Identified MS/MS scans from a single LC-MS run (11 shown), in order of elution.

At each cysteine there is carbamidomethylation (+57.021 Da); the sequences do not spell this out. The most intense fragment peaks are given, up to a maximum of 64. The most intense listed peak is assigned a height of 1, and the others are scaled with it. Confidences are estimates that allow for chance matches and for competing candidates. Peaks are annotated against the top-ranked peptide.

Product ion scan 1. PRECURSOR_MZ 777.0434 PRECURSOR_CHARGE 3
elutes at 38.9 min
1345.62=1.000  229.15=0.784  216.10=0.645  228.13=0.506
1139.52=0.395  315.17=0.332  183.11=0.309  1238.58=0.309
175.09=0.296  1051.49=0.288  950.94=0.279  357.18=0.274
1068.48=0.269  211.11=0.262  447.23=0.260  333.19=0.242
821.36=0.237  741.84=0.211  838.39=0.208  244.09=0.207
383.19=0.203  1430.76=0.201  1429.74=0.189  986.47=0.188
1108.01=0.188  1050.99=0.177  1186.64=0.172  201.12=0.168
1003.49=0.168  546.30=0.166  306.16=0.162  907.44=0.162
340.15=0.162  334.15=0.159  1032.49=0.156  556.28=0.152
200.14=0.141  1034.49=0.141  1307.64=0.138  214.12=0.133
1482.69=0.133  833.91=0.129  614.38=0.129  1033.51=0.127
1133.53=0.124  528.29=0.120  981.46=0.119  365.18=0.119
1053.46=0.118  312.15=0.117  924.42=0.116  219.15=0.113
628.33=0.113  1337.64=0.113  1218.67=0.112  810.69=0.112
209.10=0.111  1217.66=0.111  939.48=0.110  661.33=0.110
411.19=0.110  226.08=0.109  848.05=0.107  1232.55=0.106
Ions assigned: y11 = 1345.62 | b2 = 228.13 | y18^2+i = 1051.49 | y16^2 = 950.94 | b3 = 357.18 | b2-17 = 211.11 | y3 = 447.23 | y2 = 333.19 | y6 = 821.36 | y12^2 = 741.84 | y17^2 = 986.47 | y19^2 = 1108.01 | y18^2 = 1050.99 | y4 = 546.30 | y15^2 = 907.44 | b3-17 = 340.15 | a2 = 200.14 | y12 = 1482.69 | y14^2 = 833.91 | y9 = 1133.53 | y4-18 = 528.29 | internal-PDV = 312.15 | y5 = 661.33 | y6^2 = 411.19
Suggested sequence: LNEASFLAHPDVNVCDVNWK as its M+1 isotope (prob. 99%)
Bond coverage: 14 of 19; Stretches of unproven order: L7-A8, P10-D11, V12-V14, W19-K20

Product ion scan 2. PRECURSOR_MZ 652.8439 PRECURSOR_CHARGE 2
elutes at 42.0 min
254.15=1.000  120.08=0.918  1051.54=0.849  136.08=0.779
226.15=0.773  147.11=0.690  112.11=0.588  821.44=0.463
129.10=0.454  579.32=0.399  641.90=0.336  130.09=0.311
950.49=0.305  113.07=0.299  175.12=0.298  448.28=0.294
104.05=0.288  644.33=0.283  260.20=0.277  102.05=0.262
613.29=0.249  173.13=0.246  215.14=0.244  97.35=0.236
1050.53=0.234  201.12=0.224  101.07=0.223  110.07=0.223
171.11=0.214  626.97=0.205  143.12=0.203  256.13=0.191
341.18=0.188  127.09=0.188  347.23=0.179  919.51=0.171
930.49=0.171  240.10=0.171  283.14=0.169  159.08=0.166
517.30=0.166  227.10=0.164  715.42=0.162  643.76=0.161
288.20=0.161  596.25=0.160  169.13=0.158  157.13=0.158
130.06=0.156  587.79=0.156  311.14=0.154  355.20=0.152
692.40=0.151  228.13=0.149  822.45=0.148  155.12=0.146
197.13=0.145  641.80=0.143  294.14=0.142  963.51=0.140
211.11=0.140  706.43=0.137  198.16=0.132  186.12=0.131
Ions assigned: b2 = 254.15 | y9 = 1051.54 | a2 = 226.15 | y1 = 147.11 | a1 = 112.11 | y7 = 821.44 | y1-18 = 129.10 | y5 = 579.32 | y1-17 = 130.09 | y8 = 950.49 | y4 = 448.28 | M immonium = 104.05 | precursor-17^2 = 644.33 | y2 = 260.20 | E immonium = 102.05 | b5 = 613.29 | internal-SL-28 = 173.13 | internal-SL = 201.12 | y3 = 347.23 | b3 = 355.20 | y6 = 692.40
Suggested sequence: [+26.0157]-INTEEIMTSLK (prob. 90%)
Precursor mass error: +3.0 ppm; Bond coverage: 9 of 10; Stretches of unproven order: I1-N2

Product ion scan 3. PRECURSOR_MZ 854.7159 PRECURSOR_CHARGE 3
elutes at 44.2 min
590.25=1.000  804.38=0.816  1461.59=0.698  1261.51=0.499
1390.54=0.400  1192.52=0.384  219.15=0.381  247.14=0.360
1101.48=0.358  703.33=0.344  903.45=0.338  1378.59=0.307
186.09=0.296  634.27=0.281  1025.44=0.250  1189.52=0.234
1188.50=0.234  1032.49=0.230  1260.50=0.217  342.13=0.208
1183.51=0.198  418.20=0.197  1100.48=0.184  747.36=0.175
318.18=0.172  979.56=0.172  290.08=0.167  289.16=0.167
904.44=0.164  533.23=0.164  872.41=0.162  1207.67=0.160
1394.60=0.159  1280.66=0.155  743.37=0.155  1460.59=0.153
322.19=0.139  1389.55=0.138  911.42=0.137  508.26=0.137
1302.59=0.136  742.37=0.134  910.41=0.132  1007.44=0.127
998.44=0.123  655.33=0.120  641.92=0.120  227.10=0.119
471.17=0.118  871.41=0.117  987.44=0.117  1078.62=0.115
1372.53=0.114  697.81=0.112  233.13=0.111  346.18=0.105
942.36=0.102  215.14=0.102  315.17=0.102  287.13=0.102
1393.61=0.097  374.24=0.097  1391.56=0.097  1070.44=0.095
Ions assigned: y5 = 590.25 | y7 = 804.38 | y10 = 1192.52 | y6 = 703.33 | y8 = 903.45 | y11 = 1378.59 | b2 = 186.09 | y9 = 1032.49 | internal-PED = 342.13 | b11 = 1183.51 | y3 = 418.20 | y2 = 289.16 | y4 = 533.23 | internal-PEDE = 471.17 | b9 = 942.36 | internal-GTQ = 287.13 | b10 = 1070.44
Suggested sequence: ANPEDEGTQQLWCEVTLGDENR as its M+1 isotope (prob. 99%)
Bond coverage: 13 of 21; Stretches of unproven order: A1-N2, P3-Q9, N21-R22

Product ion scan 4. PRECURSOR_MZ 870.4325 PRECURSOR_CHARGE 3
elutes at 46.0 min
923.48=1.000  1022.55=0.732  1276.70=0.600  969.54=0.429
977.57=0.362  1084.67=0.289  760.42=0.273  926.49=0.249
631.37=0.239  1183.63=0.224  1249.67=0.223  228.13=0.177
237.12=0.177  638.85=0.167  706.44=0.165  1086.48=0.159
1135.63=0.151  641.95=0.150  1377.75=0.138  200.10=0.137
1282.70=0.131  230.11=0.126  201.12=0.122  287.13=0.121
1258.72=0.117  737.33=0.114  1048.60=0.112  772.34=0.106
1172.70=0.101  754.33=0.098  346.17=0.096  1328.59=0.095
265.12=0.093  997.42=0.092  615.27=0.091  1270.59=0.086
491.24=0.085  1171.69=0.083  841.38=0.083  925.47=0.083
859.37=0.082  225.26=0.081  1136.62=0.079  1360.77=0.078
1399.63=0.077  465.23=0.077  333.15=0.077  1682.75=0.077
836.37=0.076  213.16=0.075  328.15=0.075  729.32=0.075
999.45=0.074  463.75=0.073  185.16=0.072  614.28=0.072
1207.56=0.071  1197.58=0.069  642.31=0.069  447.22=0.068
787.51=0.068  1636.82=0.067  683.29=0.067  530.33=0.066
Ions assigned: y7 = 923.48 | y8 = 1022.55 | y6 = 760.42 | y5 = 631.37 | y10 = 1249.67 | y9 = 1135.63 | y11 = 1377.75 | b2 = 200.10 | b3 = 287.13 | b8 = 772.34 | b8-18 = 754.33 | b9-18 = 841.38 | b9 = 859.37 | internal-PET = 328.15 | b6 = 614.28 | y14 = 1636.82 | b7-18 = 683.29 | y4 = 530.33
Suggested sequence: QASPETSASLDGSQNLVYETELLR as its M+1 isotope (prob. 98%)
Bond coverage: 14 of 23; Stretches of unproven order: Q1-A2, P4-T6, S7-A8, D11-S13, E21-R24

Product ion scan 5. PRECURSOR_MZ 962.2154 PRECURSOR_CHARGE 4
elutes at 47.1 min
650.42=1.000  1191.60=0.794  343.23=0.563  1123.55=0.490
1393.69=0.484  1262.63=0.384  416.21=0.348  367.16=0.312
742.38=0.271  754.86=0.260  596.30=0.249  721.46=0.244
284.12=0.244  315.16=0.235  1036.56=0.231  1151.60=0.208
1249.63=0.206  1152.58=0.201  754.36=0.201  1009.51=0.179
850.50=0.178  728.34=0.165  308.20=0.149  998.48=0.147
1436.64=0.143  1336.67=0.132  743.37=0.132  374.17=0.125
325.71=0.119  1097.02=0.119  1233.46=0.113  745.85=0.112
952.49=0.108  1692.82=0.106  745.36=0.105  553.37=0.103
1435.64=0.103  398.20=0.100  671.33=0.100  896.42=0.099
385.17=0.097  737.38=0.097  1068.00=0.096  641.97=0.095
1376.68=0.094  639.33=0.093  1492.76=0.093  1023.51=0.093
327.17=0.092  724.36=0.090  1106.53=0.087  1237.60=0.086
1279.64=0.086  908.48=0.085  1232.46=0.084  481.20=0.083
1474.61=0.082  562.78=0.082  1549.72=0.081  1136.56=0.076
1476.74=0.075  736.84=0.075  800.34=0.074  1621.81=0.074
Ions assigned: y6 = 650.42 | y3 = 343.23 | y14 = 1393.69 | y12-17 = 1262.63 | b4 = 416.21 | b8 = 742.38 | y7 = 721.46 | b3 = 315.16 | y10 = 1036.56 | y11 = 1151.60 | b12 = 1152.58 | y8 = 850.50 | internal-PPL = 308.20 | y13 = 1336.67 | y6^2 = 325.71 | b10 = 952.49 | b18-17 = 1692.82 | y5 = 553.37 | b4-18 = 398.20 | b7 = 671.33 | y22^2 = 1068.00 | y14-17 = 1376.68 | internal-PLEALD = 639.33 | y15 = 1492.76 | internal-PSAA = 327.17 | b8-18 = 724.36 | y12 = 1279.64
Suggested sequence: SQVTPSAAPLEALDGNTGPACEGGAVGGQDGEEAPPLPVK as its M+2 isotope (prob. 85%); or SQVTPSAAPLEALDGN[+0.9840]TGPACEGGAVGGQDGEEAPPLPVK as its M+1 isotope (prob. 5%)
Bond coverage: 18 of 39; Stretches of unproven order: S1-V3, P5-A7, P9-L10, E11-A12, L13-G18, P19-A25, G31-E32, P36-L37, P38-K40

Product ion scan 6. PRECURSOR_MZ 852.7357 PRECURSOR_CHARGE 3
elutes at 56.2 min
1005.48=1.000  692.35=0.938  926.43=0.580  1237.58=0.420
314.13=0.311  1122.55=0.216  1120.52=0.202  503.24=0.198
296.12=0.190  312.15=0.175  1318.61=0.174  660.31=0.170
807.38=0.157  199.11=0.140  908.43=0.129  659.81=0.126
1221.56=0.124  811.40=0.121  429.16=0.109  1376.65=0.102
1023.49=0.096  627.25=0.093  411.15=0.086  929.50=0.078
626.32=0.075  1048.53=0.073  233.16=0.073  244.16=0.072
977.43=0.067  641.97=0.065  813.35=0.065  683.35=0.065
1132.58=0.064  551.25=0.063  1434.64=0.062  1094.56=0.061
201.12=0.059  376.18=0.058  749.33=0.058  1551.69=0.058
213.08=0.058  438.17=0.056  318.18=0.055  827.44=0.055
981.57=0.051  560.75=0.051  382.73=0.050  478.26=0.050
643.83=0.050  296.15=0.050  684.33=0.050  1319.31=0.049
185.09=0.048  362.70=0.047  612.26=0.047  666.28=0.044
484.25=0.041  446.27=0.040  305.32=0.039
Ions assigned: y9 = 1005.48 | y6 = 692.35 | b9 = 926.43 | b12 = 1237.58 | internal-DPT = 314.13 | b11 = 1122.55 | y10 = 1120.52 | y9^2 = 503.24 | internal-DPT-18 = 296.12 | internal-DPV = 312.15 | y12 = 1318.61 | y12^2+i = 660.31 | y7 = 807.38 | internal-PT = 199.11 | y8 = 908.43 | y12^2 = 659.81 | y11 = 1221.56 | b8 = 811.40 | internal-DPTD = 429.16 | b10 = 1023.49 | b5 = 626.32 | a2 = 233.16 | b6 = 683.35 | a11 = 1094.56 | b3 = 376.18 | internal-DP = 213.08 | y10^2 = 560.75 | internal-DP-28 = 185.09
Suggested sequence: LFDLHGGADPVDPTDPTDPMAAFR as its M+1 isotope (prob. 99%)
Bond coverage: 14 of 23; Stretches of unproven order: L1-D3, L4-H5, G7-A8, P19-R24

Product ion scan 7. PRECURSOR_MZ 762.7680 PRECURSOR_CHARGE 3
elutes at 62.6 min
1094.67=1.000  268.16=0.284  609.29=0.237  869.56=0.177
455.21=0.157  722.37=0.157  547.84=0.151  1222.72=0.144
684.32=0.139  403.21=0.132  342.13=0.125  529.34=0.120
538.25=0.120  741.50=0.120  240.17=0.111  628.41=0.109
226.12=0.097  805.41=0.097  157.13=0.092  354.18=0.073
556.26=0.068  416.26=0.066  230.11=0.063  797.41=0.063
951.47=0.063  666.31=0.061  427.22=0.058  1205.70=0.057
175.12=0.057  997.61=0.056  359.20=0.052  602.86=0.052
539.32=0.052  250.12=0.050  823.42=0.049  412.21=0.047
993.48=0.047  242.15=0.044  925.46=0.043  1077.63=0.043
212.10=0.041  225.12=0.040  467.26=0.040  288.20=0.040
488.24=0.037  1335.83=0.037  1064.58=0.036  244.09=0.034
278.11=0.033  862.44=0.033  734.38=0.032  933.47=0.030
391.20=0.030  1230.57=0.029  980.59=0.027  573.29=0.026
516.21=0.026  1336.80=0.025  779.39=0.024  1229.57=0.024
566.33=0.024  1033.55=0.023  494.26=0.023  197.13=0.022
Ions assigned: y9 = 1094.67 | b2 = 268.16 | b5 = 609.29 | y7 = 869.56 | internal-PEDI = 455.21 | b6 = 722.37 | y9^2 = 547.84 | y10 = 1222.72 | internal-PEDITQ = 684.32 | internal-PED = 342.13 | y4 = 529.34 | y6 = 741.50 | a2 = 240.17 | y5 = 628.41 | internal-QP = 226.12 | b7-18 = 805.41 | internal-QPQ = 354.18 | internal-PEDIT = 556.26 | y3 = 416.26 | internal-TQ = 230.11 | b8 = 951.47 | y10-17 = 1205.70 | y1 = 175.12 | y8 = 997.61 | y9-17^2 = 539.32 | b7 = 823.42 | internal-QI = 242.15 | y9-17 = 1077.63 | internal-TQ-18 = 212.10 | internal-QIQP = 467.26 | y2 = 288.20 | b8-18 = 933.47 | y8-17 = 980.59 | internal-PQQLV = 566.33 | b4 = 494.26
Suggested sequence: [+26.0157]-LQPEDITQIQPQQLVLQLR (prob. 85%)
Precursor mass error: +3.4 ppm; Bond coverage: 16 of 18; Stretches of unproven order: L1-Q2, P3-E4

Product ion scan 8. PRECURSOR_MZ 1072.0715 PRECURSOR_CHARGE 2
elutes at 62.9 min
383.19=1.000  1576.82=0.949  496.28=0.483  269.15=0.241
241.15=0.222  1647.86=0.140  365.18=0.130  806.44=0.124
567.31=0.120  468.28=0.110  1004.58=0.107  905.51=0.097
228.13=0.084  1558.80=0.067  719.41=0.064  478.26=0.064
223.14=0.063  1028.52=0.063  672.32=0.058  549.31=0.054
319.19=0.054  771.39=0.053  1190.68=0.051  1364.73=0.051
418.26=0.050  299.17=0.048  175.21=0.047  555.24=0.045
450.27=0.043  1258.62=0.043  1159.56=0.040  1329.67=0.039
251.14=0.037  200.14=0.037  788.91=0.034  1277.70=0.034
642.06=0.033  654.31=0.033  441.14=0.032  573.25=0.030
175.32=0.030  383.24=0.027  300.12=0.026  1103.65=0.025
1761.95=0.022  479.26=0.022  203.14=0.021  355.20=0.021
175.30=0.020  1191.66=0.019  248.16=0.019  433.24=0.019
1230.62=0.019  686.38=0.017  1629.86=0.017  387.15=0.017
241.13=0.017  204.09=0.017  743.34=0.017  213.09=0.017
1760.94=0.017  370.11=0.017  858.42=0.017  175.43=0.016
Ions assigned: b3 = 383.19 | y16 = 1576.82 | b4 = 496.28 | b2 = 269.15 | a2 = 241.15 | y17 = 1647.86 | b3-18 = 365.18 | y8 = 806.44 | b5 = 567.31 | a4 = 468.28 | y10 = 1004.58 | y9 = 905.51 | internal-IN = 228.13 | y16-18 = 1558.80 | y7 = 719.41 | b4-18 = 478.26 | y5 = 549.31 | y3 = 319.19 | y12 = 1190.68 | y14 = 1364.73 | y4 = 418.26 | internal-NLA = 299.17 | b2-18 = 251.14 | internal-IN-28 = 200.14 | y16^2 = 788.91 | y13 = 1277.70 | internal-PDSSSV = 573.25 | internal-PDS = 300.12 | y11 = 1103.65 | y18+i = 1761.95 | a3 = 355.20 | y2 = 248.16 | internal-PDSS = 387.15 | internal-PD = 213.09 | y18 = 1760.94
Suggested sequence: [+26.0157]-EINLAPDSSSVVVSGLMVATK (prob. 90%)
Precursor mass error: +2.0 ppm; Bond coverage: 16 of 20; Stretches of unproven order: E1-I2, P6-D7, G15-L16, T20-K21

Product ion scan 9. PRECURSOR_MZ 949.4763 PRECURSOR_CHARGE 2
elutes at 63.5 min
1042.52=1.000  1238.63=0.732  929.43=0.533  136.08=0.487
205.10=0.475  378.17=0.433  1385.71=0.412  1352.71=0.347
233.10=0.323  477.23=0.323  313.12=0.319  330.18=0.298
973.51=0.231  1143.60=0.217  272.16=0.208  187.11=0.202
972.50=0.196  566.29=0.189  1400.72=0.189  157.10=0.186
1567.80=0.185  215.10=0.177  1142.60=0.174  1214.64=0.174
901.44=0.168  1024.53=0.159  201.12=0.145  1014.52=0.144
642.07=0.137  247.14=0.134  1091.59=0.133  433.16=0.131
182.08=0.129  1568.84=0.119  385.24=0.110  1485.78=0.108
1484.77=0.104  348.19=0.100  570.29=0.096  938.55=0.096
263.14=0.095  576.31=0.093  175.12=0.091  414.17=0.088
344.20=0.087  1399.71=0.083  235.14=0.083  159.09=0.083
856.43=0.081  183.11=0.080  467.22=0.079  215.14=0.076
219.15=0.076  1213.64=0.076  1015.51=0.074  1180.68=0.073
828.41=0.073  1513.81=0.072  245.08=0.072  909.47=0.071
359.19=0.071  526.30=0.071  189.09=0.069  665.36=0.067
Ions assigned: b9 = 1042.52 | b11 = 1238.63 | b8 = 929.43 | Y immonium = 136.08 | internal-TM-28 = 205.10 | b3 = 378.17 | b12 = 1385.71 | internal-TM = 233.10 | b4 = 477.23 | y2 = 313.12 | internal-FVT-18 = 330.18 | a2 = 187.11 | b2 = 215.10 | a8 = 901.44 | internal-VT = 201.12 | a9 = 1014.52 | internal-VF = 247.14 | y1 = 182.08 | b13+i = 1485.78 | b13 = 1484.77 | internal-FVT = 348.19 | b10^2 = 570.29 | internal-VY = 263.14 | b5 = 576.31 | y3 = 414.17 | internal-PVF = 344.20 | internal-VY-28 = 235.14 | y7 = 856.43 | internal-VT-18 = 183.11 | internal-TDHI = 467.22 | internal-VF-28 = 219.15
Suggested sequence: DVYVVTDHIPVFVTMY (prob. 99%)
Precursor mass error: +2.6 ppm; Bond coverage: 12 of 15; Stretches of unproven order: D1-V2, T6-H8

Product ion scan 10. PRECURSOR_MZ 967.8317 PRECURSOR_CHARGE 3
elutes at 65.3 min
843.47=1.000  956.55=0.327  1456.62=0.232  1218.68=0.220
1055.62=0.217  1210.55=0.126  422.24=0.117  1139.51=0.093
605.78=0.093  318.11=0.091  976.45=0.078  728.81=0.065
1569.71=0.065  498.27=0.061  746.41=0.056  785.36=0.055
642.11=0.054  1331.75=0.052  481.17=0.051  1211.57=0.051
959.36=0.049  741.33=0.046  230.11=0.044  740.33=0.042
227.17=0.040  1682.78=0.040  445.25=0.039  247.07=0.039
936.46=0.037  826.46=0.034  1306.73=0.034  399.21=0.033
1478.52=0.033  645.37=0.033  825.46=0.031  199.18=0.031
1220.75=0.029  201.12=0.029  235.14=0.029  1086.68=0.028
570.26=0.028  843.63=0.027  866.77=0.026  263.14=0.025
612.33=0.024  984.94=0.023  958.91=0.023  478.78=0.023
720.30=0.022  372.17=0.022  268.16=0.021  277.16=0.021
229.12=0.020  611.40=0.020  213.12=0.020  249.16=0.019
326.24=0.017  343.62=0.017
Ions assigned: y8 = 843.47 | y9 = 956.55 | b13 = 1456.62 | y11 = 1218.68 | y10 = 1055.62 | b11 = 1210.55 | y8^2 = 422.24 | b10 = 1139.51 | internal-AMD = 318.11 | b9 = 976.45 | b14 = 1569.71 | b5 = 498.27 | y7 = 746.41 | y12 = 1331.75 | internal-YAMD = 481.17 | internal-LL = 227.17 | b15 = 1682.78 | y4 = 445.25 | internal-MD = 247.07 | y8-18+i = 826.46 | b4 = 399.21 | y6 = 645.37 | y8-18 = 825.46 | internal-LL-28 = 199.18 | internal-SI = 201.12 | internal-YV-28 = 235.14 | internal-YV = 263.14 | y9^2 = 478.78 | b3 = 268.16 | internal-LY = 277.16 | internal-DL = 229.12 | internal-LY-28 = 249.16
Suggested sequence: GPLMVNSNYYAMDLLYVLPTSIQAAR as its M+1 isotope (prob. 98%)
Bond coverage: 15 of 25; Stretches of unproven order: G1-L3, N6-Y9, M12-D13, S21-I22, Q23-R26

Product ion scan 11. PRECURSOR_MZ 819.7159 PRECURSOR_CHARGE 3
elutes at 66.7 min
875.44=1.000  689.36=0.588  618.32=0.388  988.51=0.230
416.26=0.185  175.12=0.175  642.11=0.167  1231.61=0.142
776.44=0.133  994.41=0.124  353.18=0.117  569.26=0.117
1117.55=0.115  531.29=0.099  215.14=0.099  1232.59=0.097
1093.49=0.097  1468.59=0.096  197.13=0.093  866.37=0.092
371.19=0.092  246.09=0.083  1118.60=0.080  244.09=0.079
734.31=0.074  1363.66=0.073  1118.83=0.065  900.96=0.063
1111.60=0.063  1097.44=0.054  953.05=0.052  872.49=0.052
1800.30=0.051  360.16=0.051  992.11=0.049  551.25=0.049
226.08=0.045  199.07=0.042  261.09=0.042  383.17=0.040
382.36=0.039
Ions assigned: y7 = 875.44 | y6 = 689.36 | y5 = 618.32 | y8 = 988.51 | y3 = 416.26 | y1 = 175.12 | y10 = 1231.61 | b8 = 994.41 | b3-18 = 353.18 | b5-18 = 569.26 | y9 = 1117.55 | y4 = 531.29 | a2 = 215.14 | b9 = 1093.49 | b3 = 371.19 | internal-MN = 246.09 | internal-NE = 244.09 | internal-MEV = 360.16 | internal-NE-18 = 226.08 | internal-ME = 261.09
Suggested sequence: ELQSEFMEVMNEIWASDQIR as its M+2 isotope (prob. 99%)
Bond coverage: 12 of 19; Stretches of unproven order: E1-Q3, S4-E8, Q18-I19

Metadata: Species: Canis lupus lupus. Experimental condition: material: periodontal ligament stem cells. Digestion: trypsin. Instrument: Q Exactive.